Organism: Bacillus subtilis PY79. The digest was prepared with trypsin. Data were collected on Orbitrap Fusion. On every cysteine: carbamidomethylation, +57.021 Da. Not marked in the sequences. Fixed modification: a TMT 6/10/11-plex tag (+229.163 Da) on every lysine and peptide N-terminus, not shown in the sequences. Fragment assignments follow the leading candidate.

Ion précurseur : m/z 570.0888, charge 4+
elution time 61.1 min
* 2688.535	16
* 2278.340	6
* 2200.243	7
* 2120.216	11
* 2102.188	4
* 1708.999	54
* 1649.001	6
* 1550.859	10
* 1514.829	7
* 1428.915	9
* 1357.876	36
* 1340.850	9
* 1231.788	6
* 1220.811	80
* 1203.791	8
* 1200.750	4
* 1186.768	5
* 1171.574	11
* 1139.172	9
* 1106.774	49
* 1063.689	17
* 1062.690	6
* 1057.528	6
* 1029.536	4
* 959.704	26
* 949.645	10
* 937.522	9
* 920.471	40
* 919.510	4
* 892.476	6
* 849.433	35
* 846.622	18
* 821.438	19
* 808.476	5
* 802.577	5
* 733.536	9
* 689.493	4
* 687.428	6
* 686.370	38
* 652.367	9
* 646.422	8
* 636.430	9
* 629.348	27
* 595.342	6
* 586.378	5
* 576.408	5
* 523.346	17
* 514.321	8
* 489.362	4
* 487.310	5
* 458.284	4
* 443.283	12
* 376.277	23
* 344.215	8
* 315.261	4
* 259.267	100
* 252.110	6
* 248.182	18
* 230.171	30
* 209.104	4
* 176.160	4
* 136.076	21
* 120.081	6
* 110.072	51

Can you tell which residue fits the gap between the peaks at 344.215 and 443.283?
Difference 99.068, in line with valine (V) (residue mass 99.068).

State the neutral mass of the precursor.
Multiplying (m/z − 1.00728) by 4 gives a neutral mass of 2276.326 Da.

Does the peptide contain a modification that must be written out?
Modifications to report: none.

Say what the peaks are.
y1 376.277 | y2 733.536 | y3 846.622 | y4 959.704 | y5 1106.774 | y6 1220.811 | y7 1357.876 | y8 1428.915 | y10 1649.001 | b1 344.215 | b2 443.283 | b3 514.321 | b4 629.348 | b5 686.370 | b6 849.433 | b7 920.471 | b8 1057.528 | b9 1171.574 | y6-17 1203.791 | y7-17 1340.850 | a6 821.438 | a7 892.476 | a8 1029.536 | parent(2+) 1139.172 | internal AH 209.104 | internal HN 252.110 | immonium H 110.072 | immonium F 120.081 | immonium Y 136.076 | intact tag 230.171

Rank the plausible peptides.
NVADGYAHNFLIKK
Posterior probability: 99%

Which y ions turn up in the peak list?
y1, y2, y3, y4, y5, y6, y7, y8 and y10.

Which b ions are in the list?
b1, b2, b3, b4, b5, b6, b7, b8 and b9.

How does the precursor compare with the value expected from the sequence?
A theoretical m/z of 570.0885 puts the error at +0.5 ppm.